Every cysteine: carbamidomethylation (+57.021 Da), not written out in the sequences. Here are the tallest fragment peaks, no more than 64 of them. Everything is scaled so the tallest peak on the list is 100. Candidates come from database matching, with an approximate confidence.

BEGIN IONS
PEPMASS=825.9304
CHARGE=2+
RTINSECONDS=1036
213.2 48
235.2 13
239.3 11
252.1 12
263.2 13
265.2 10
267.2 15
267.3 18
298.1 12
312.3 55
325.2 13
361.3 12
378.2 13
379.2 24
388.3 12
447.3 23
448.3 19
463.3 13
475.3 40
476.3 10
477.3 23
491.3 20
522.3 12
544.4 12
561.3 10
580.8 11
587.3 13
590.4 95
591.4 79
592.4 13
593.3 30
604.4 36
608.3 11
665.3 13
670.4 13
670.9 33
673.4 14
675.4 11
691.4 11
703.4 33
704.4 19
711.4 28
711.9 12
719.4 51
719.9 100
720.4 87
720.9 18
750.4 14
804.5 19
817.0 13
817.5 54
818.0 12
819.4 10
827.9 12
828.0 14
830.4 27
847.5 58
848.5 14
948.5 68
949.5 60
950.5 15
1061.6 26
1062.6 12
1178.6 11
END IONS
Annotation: 388.3 -> y3 +LQK, 719.4 -> y6 +EDS, 847.5 -> y7 +Q, 948.5 -> y8 +T, 670.4 -> y11 2+ +YDI, 719.9 -> y12 2+ +V, 213.2 -> b2 +LV, 312.3 -> b3 +V, 703.4 -> b6 +YDI, 804.5 -> b7 +T, 830.4 -> y7-NH3, 447.3 -> a4, 675.4 -> a6, 475.3 -> y4 or b4, 590.4 -> y5 or b5, 1061.6 -> y9 or b9, 817.0 -> parent-H2O 2+, 704.4 -> b6 iso1, 848.5 -> y7 iso1
Candidates:
  LVVYDITQEDSLQK 99%
PTMs: none
Molecular formula: C73H119N17O26
Bonds covered: 6 of 13
Source protein: GTP-binding protein YPT52 (YPT52, P36018)
Order not shown by the fragments: L1-V2, Y4-I6, E9-S11, L12-K14

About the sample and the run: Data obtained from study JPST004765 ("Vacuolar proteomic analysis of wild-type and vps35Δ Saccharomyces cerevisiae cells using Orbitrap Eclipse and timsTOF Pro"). Organism: Saccharomyces cerevisiae. Vacuoles isolated from stationary-phase yeast cells; label-free LC-MS/MS acquired on Orbitrap Eclipse and timsTOF Pro for cross-validation. Conditions of this sample: strain: BY4741; material: isolated vacuoles; genotype: vps35 deletion; time: stationary phase. Protease for the digest: trypsin. Expect fragment mass errors of up to 0.5 m/z.